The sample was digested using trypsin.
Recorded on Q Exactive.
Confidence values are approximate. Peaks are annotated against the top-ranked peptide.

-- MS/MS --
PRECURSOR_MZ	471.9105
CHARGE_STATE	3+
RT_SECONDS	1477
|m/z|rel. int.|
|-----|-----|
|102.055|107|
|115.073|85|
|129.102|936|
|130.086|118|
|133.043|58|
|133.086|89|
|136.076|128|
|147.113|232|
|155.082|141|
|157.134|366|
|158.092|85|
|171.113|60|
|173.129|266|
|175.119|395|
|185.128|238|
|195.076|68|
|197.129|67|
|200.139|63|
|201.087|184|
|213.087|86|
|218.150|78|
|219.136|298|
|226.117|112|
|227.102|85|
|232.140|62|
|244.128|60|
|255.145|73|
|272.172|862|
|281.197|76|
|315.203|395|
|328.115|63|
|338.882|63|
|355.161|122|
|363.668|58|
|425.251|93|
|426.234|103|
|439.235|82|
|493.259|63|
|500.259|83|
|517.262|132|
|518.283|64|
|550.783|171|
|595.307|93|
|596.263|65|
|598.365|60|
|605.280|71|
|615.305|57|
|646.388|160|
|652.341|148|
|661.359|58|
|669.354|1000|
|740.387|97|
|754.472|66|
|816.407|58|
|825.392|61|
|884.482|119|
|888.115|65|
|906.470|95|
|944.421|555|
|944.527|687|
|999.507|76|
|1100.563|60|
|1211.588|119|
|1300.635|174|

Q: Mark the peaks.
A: 102.06: E immonium, 129.10: y1-H2O, 130.09: y1-NH3, 147.11: y1, 157.13: a2, 185.13: b2, 200.14: y2-H2O, 218.15: y2, 315.20: y3, 355.16: int. PEQ, 425.25: y4-H2O, 426.23: y4-NH3, 500.26: y9++, 550.78: y10++, 615.31: y11++, 669.35: y6, 825.39: b8-NH3, 884.48: y8, 999.51: y9, 1100.56: y10, 1211.59: y11-H2O, 1300.64: y12

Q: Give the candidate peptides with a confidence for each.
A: LAETDSKPEQPAK (0.99)